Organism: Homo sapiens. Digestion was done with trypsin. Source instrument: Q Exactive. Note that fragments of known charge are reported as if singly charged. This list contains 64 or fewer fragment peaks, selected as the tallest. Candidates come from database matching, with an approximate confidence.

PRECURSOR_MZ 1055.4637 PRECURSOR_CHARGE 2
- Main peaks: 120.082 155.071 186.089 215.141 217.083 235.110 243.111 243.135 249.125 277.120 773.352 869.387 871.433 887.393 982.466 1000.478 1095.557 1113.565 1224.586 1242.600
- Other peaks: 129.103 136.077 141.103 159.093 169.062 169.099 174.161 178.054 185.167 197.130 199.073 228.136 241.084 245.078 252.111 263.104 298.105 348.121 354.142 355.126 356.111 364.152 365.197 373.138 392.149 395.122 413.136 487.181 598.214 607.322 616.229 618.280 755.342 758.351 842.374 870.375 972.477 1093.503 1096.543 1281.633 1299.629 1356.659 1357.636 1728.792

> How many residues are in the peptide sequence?
It has 18 residues.

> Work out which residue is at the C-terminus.
Serine (S).

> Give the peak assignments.
  120.082 Imm-F
  136.077 Imm-Y
  186.089 internal-GQ
  215.141 a2+
  217.083 y2-H2O+
  228.136 internal-NL
  235.110 internal-DF-CO
  243.111 internal-GGQ
  243.135 b2+
  245.078 internal-ED
  249.125 internal-FE-CO
  252.111 internal-HN
  263.104 internal-DF
  277.120 internal-FE
  355.126 internal-QED-H2O
  364.152 y3-H2O+
  365.197 internal-HNL
  373.138 internal-QED
  392.149 internal-EDF
  618.280 b5-H2O+
  755.342 b6-H2O+
  773.352 b6+
  869.387 b7-H2O+
  870.375 b7-NH3+
  887.393 b7+
  972.477 a8+
  982.466 b8-H2O+
  1000.478 b8+
  1095.557 b9-H2O+
  1096.543 b9-NH3+
  1113.565 b9+
  1224.586 b10-H2O+
  1242.600 b10+
  1299.629 b11+
  1356.659 b12+
  1728.792 b15+

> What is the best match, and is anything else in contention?
EIETYHNLLEGGQEDFES (99%)

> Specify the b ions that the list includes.
b2, b6, b7, b8, b9, b10, b11, b12 and b15.

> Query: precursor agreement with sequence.
The calculated value is m/z 1055.4660, and the resulting error is -2.2 ppm.